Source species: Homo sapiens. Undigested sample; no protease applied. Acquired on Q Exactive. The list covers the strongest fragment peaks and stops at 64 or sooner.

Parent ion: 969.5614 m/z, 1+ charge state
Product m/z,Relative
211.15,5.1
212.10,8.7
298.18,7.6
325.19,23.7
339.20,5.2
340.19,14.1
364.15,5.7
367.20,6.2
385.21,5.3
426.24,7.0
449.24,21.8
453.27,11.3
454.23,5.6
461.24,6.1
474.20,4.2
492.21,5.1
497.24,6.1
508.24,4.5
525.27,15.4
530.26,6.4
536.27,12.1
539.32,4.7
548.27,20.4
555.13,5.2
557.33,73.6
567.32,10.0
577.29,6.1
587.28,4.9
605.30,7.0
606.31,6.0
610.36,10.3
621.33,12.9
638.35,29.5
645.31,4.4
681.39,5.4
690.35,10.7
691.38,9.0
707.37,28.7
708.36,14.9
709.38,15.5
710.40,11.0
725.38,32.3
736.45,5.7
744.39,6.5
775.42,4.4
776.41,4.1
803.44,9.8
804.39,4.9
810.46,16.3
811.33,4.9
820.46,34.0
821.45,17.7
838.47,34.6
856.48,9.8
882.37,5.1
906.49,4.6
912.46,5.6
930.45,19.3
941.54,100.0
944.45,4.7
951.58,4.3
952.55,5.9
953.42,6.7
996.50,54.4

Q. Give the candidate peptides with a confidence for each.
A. {"LPLENASIL": 0.99}

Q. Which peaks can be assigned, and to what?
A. {"b8": 838.47, "b8-H2O": 820.46, "b7": 725.38, "b6": 638.35, "b7-H2O": 707.37, "b8-NH3": 821.45, "internal-PLENA": 525.27, "b7-NH3": 708.36, "internal-PLE": 340.19, "b6-NH3": 621.33, "b4": 453.27, "a6": 610.36, "b5": 567.32, "y8": 856.48, "prec-NH3": 952.55, "internal-PLEN": 454.23, "b2": 211.15, "a5": 539.32}